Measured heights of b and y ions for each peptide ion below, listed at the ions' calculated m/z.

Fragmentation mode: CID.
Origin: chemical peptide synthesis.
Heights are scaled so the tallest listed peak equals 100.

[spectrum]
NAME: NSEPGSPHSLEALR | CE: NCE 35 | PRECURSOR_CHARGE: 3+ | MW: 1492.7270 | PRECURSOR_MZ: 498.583
144.605 (1)(y2^2) 175.119 (1)(y1)
180.124 (1)(y3^2) 202.082 (11)(b2)
288.203 (1)(y2) 301.187 (1)(y5^2)
331.125 (12)(b3) 359.240 (1)(y3)
403.675 (1)(b8^2) 413.233 (3)(y7^2)
428.178 (2)(b4) 447.191 (1)(b9^2)
461.759 (5)(y8^2) 485.199 (1)(b5)
488.283 (2)(y4) 503.733 (1)(b10^2)
533.786 (2)(y10^2) 568.254 (1)(b11^2)
572.231 (1)(b6) 582.312 (100)(y11^2)
601.367 (1)(y5) 603.773 (1)(b12^2)
646.833 (26)(y12^2) 660.315 (1)(b13^2)
669.284 (1)(b7) 688.399 (1)(y6)
690.349 (3)(y13^2) 806.343 (1)(b8)
825.458 (1)(y7) 893.375 (1)(b9)
922.510 (1)(y8)

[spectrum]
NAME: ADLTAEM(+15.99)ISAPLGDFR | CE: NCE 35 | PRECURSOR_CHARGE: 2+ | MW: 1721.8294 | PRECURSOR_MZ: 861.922
300.155 (1)(b3) 322.187 (16)(y2)
401.203 (2)(b4) 431.725 (1)(y8^2)
437.214 (1)(y3) 472.240 (2)(b5)
488.267 (1)(y9^2) 494.236 (6)(y4)
601.283 (3)(b6) 607.320 (1)(y5)
626.306 (1)(y11^2) 661.824 (1)(y12^2)
704.373 (100)(y6) 712.348 (5)(y13^2)
748.318 (8)(b7) 768.890 (4)(y14^2)
775.410 (33)(y7) 826.403 (1)(y15^2)
862.442 (1)(y8) 948.434 (13)(b9)
975.526 (13)(y9) 1019.471 (31)(b10)
1116.524 (1)(b11) 1122.561 (11)(y10)
1229.608 (4)(b12) 1251.604 (10)(y11)
1286.630 (1)(b13) 1322.641 (5)(y12)
1401.657 (3)(b14) 1423.689 (1)(y13)
1536.773 (1)(y14) 1548.725 (2)(b15)

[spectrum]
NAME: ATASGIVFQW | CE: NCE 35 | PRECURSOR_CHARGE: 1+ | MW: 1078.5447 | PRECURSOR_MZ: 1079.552
331.161 (1)(b4) 333.156 (4)(y2)
388.183 (1)(b5) 480.224 (9)(y3)
501.267 (15)(b6) 579.293 (20)(y4)
600.335 (42)(b7) 692.377 (3)(y5)
747.404 (43)(b8) 749.398 (8)(y6)
836.430 (18)(y7) 875.462 (100)(b9)
907.467 (16)(y8) 1008.515 (1)(y9)

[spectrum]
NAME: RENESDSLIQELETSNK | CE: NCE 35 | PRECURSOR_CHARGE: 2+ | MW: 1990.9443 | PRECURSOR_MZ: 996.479
286.151 (2)(b2) 348.188 (8)(y3)
400.194 (2)(b3) 449.235 (28)(y4)
466.209 (1)(b8^2) 522.751 (1)(b9^2)
529.237 (12)(b4) 531.277 (1)(y9^2)
578.278 (16)(y5) 586.781 (2)(b10^2)
616.269 (6)(b5) 631.335 (1)(y11^2)
651.302 (12)(b11^2) 688.849 (1)(y12^2)
691.362 (25)(y6) 707.844 (5)(b12^2)
731.295 (100)(b6) 732.365 (15)(y13^2)
772.365 (2)(b13^2) 818.328 (9)(b7)
820.405 (22)(y7) 822.889 (2)(b14^2)
853.908 (1)(y15^2) 866.405 (1)(b15^2)
923.427 (5)(b16^2) 931.412 (56)(b8)
948.463 (29)(y8) 1044.496 (73)(b9)
1061.547 (24)(y9) 1172.554 (51)(b10)
1174.631 (6)(y10) 1261.663 (88)(y11)
1301.597 (57)(b11) 1376.690 (6)(y12)
1414.681 (42)(b12) 1463.722 (14)(y13)
1543.724 (56)(b13) 1592.765 (1)(y14)
1644.771 (17)(b14) 1706.808 (3)(y15)
1731.803 (13)(b15) 1835.850 (2)(y16)
1845.846 (7)(b16)

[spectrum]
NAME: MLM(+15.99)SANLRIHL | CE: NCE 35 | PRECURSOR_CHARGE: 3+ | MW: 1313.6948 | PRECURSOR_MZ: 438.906
132.102 (1)(y1) 245.132 (16)(b2)
269.161 (2)(y2) 326.219 (1)(y5^2)
382.245 (1)(y3) 383.240 (2)(y6^2)
392.167 (4)(b3) 418.759 (5)(y7^2)
462.275 (30)(y8^2) 467.236 (1)(b8^2)
479.199 (3)(b4) 523.778 (1)(b9^2)
535.792 (100)(y9^2) 538.346 (1)(y4)
592.307 (80)(b10^2) 592.334 (80)(y10^2)
651.430 (1)(y5) 664.279 (1)(b6)
765.473 (1)(y6) 777.363 (1)(b7)
836.510 (1)(y7) 923.542 (1)(y8)
933.464 (1)(b8) 1046.549 (1)(b9)

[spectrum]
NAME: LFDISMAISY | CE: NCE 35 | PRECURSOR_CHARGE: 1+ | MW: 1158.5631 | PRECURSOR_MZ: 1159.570
376.187 (3)(b3) 453.234 (2)(y4)
489.271 (5)(b4) 576.303 (14)(b5)
584.275 (6)(y5) 671.307 (4)(y6)
707.343 (4)(b6) 778.380 (57)(b7)
784.391 (2)(y7) 891.464 (94)(b8)
978.496 (100)(b9) 1046.486 (4)(y9)

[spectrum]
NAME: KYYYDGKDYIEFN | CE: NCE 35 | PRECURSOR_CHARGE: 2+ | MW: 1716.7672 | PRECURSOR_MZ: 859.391
280.129 (7)(y2) 292.166 (6)(b2)
409.172 (5)(y3) 455.229 (20)(b3)
493.235 (2)(y8^2) 517.235 (2)(b8^2)
522.256 (3)(y4) 598.767 (6)(b9^2)
618.292 (44)(b4) 632.280 (9)(y10^2)
655.309 (15)(b10^2) 685.319 (10)(y5)
713.812 (9)(y11^2) 719.830 (31)(b11^2)
733.319 (78)(b5) 790.341 (7)(b6)
793.364 (100)(b12^2) 795.343 (13)(y12^2)
800.346 (9)(y6) 918.436 (19)(b7)
928.441 (4)(y7) 985.463 (62)(y8)
1033.463 (21)(b8) 1100.490 (40)(y9)
1196.526 (16)(b9) 1263.553 (23)(y10)
1309.610 (59)(b10) 1426.616 (23)(y11)
1438.652 (36)(b11) 1585.721 (2)(b12)
1589.679 (20)(y12)

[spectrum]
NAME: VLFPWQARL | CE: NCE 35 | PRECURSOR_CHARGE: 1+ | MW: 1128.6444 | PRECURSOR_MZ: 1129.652
359.240 (5)(y3) 360.228 (1)(b3)
457.281 (5)(b4) 487.299 (8)(y4)
643.360 (6)(b5) 673.378 (3)(y5)
770.431 (59)(y6) 771.419 (24)(b6)
842.456 (15)(b7) 917.499 (21)(y7)
998.557 (100)(b8) 1030.583 (6)(y8)

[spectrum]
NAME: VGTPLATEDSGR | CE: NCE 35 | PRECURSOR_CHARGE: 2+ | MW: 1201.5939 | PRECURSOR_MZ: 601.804
175.119 (1)(y1) 232.140 (1)(y2)
258.145 (6)(b3) 319.172 (6)(y3)
332.648 (1)(y6^2) 355.198 (1)(b4)
368.167 (1)(y7^2) 424.709 (1)(y8^2)
434.199 (4)(y4) 468.282 (4)(b5)
473.235 (100)(y9^2) 523.759 (24)(y10^2)
539.319 (6)(b6) 552.270 (1)(y11^2)
563.242 (8)(y5) 640.366 (1)(b7)
664.290 (21)(y6) 735.327 (22)(y7)
769.409 (1)(b8) 848.411 (9)(y8)
884.436 (2)(b9) 945.464 (25)(y9)
971.468 (1)(b10) 1028.490 (1)(b11)
1046.511 (1)(y10) 1103.533 (1)(y11)

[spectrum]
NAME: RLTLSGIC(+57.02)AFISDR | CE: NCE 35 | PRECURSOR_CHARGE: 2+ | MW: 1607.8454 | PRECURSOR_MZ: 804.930
270.192 (4)(b2) 290.146 (1)(y2)
371.235 (3)(b7^2) 371.240 (3)(b3)
377.178 (4)(y3) 451.250 (3)(b8^2)
484.324 (3)(b4) 486.768 (3)(b9^2)
490.262 (10)(y4) 491.245 (2)(y8^2)
560.303 (6)(b10^2) 563.271 (4)(y10^2)
571.356 (8)(b5) 628.378 (7)(b6)
637.330 (8)(y5) 660.361 (9)(b12^2)
670.337 (11)(y12^2) 708.367 (14)(y6)
717.874 (3)(b13^2) 741.462 (29)(b7)
868.398 (11)(y7) 901.492 (10)(b8)
972.530 (19)(b9) 981.482 (5)(y8)
1038.504 (17)(y9) 1119.598 (29)(b10)
1125.536 (18)(y10) 1232.682 (25)(b11)
1238.620 (7)(y11) 1319.714 (5)(b12)
1339.667 (13)(y12) 1434.741 (100)(b13)
1452.752 (20)(y13)

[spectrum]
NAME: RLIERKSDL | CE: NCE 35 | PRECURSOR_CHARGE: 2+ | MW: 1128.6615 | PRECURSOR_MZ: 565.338
247.129 (1)(y2) 270.192 (1)(b2)
334.714 (2)(b5^2) 383.277 (1)(b3)
398.761 (7)(b6^2) 430.745 (1)(y7^2)
442.277 (2)(b7^2) 462.256 (3)(y4)
487.287 (3)(y8^2) 499.791 (100)(b8^2)
512.319 (8)(b4) 618.357 (6)(y5)
668.420 (3)(b5) 747.400 (1)(y6)
796.515 (1)(b6) 860.484 (2)(y7)
883.547 (1)(b7) 973.568 (3)(y8)

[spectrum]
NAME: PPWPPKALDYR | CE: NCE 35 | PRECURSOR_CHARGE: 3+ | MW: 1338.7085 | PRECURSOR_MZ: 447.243
175.119 (4)(y1) 195.113 (1)(b2)
227.108 (1)(y3^2) 283.650 (10)(y4^2)
319.169 (5)(y5^2) 338.182 (100)(y2)
352.200 (7)(b6^2) 381.192 (7)(b3)
383.216 (3)(y6^2) 387.719 (13)(b7^2)
431.743 (4)(y7^2) 453.209 (17)(y3)
478.245 (16)(b4) 480.269 (31)(y8^2)
501.774 (97)(b9^2) 566.293 (16)(y4)
573.309 (11)(y9^2) 575.298 (9)(b5)
583.306 (1)(b10^2) 621.835 (42)(y10^2)
637.330 (25)(y5) 703.393 (17)(b6)
765.425 (2)(y6) 774.430 (1)(b7)
862.478 (1)(y7) 887.514 (1)(b8)
959.531 (4)(y8)

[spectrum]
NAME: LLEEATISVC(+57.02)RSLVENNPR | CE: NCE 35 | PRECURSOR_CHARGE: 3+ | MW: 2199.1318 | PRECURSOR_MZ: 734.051
227.175 (4)(b2) 250.632 (1)(y4^2)
272.172 (2)(y2) 315.154 (1)(y5^2)
356.218 (5)(b3) 364.688 (1)(y6^2)
386.215 (2)(y3) 421.230 (1)(y7^2)
464.746 (1)(y8^2) 485.261 (4)(b4)
500.258 (7)(y4) 542.797 (2)(y9^2)
556.298 (7)(b5) 622.812 (12)(y10^2)
629.300 (20)(y5) 636.834 (2)(b11^2)
657.345 (4)(b6) 672.346 (13)(y11^2)
680.350 (9)(b12^2) 715.862 (64)(y12^2)
728.369 (25)(y6) 770.429 (5)(b7)
772.404 (25)(y13^2) 786.427 (8)(b14^2)
822.928 (38)(y14^2) 841.453 (3)(y7)
857.461 (3)(b8) 858.446 (24)(y15^2)
907.969 (1)(b16^2) 922.968 (30)(y16^2)
928.485 (5)(y8) 956.530 (3)(b9)
964.991 (4)(b17^2) 987.489 (100)(y17^2)
1044.031 (6)(y18^2) 1116.561 (1)(b10)
1244.616 (1)(y10) 1272.662 (1)(b11)
1343.685 (1)(y11) 1359.694 (1)(b12)
1430.717 (1)(y12) 1472.778 (1)(b13)
1571.846 (1)(b14)

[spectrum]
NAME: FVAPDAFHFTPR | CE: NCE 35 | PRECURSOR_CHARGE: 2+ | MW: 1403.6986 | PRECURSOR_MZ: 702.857
247.144 (8)(b2) 272.172 (5)(y2)
318.181 (5)(b3) 373.219 (8)(y3)
402.711 (1)(y6^2) 415.234 (1)(b4)
438.230 (5)(y7^2) 495.743 (3)(y8^2)
516.751 (1)(b9^2) 520.288 (10)(y4)
530.261 (2)(b5) 544.270 (100)(y9^2)
579.788 (91)(y10^2) 601.298 (2)(b6)
629.322 (4)(y11^2) 657.347 (15)(y5)
748.366 (3)(b7) 804.415 (11)(y6)
875.452 (8)(y7) 885.425 (5)(b8)
990.479 (3)(y8) 1032.494 (8)(b9)
1087.532 (30)(y9) 1133.542 (5)(b10)
1158.569 (13)(y10) 1230.594 (1)(b11)
1257.637 (1)(y11)